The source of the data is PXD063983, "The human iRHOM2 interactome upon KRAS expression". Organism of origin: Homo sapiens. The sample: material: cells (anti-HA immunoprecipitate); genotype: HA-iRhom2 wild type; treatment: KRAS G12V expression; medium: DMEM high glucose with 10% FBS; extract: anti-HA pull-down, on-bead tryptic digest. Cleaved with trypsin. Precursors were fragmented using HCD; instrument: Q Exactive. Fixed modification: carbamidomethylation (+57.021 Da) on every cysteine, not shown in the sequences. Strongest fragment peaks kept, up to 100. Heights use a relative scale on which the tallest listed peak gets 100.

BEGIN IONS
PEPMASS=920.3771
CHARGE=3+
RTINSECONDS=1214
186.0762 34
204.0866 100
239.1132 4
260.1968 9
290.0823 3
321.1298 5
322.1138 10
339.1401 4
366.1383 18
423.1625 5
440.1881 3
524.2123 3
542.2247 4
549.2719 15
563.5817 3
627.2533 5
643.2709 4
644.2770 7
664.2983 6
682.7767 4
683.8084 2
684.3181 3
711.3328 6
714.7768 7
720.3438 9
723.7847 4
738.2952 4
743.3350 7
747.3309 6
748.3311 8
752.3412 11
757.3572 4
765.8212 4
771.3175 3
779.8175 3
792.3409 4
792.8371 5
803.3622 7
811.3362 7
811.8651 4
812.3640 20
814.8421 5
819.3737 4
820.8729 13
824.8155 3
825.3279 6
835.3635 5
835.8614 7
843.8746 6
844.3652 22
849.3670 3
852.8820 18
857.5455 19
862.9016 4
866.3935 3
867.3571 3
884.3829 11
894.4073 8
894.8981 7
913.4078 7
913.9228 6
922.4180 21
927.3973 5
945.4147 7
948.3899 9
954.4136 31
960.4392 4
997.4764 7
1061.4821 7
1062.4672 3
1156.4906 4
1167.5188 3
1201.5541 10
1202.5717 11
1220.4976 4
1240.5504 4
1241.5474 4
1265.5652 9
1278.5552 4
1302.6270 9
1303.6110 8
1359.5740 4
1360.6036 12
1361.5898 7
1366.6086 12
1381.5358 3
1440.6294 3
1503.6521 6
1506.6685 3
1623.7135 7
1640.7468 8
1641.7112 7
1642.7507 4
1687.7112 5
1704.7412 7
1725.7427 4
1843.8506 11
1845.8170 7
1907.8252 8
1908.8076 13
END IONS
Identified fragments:
y2 +IK	260.1968
y4 +CE	549.2719
y5 +D	664.2983
y6 +M(+15.99)	811.3362
y7 +H	948.3899
y8 +L	1061.4821
y10 +GF	1265.5652
y11 +T	1366.6086
y11^2+	683.8084
y12 +H	1503.6521
y12^2+	752.3412
b3 +SNH	339.1401
b4 +T	440.1881
b6 +GF	644.2770
b7 +L	757.3572
b8 +H	894.4073
b10 +M(+15.99)D	1156.4906
b13^2+ +CEI	779.8175
y6-CH4SO	747.3309
y8-CH4SO	997.4764
y12-CH4SO^2+	720.3438
y12-H2O^2+	743.3350
b3-H2O	321.1298
b3-NH3	322.1138
b4-NH3	423.1625
b6-NH3	627.2533
b12-NH3^2+	714.7768
b13-NH3^2+	771.3175
oxonium HexNAc-H2O	186.0762
oxonium HexNAc	204.0866
oxonium HexHexNAc	366.1383
Y0^2+	852.8820
Y1^2+	954.4136
Y0	1704.7412
Y1	1907.8252
HT internal	239.1132
CE internal	290.0823
Assignment: SN(+1054.37)HTGFLHM(+15.99)DCEIK (confidence 0.90)
PTMs: an N-glycan of composition HexNAc2Hex4 on N2 and oxidation on M9 | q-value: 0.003 | Protein match: Inactive rhomboid protein 2 (RHBDF2, Q6PJF5) | Position in protein: 583-596 | Observed mass: 2758.109 Da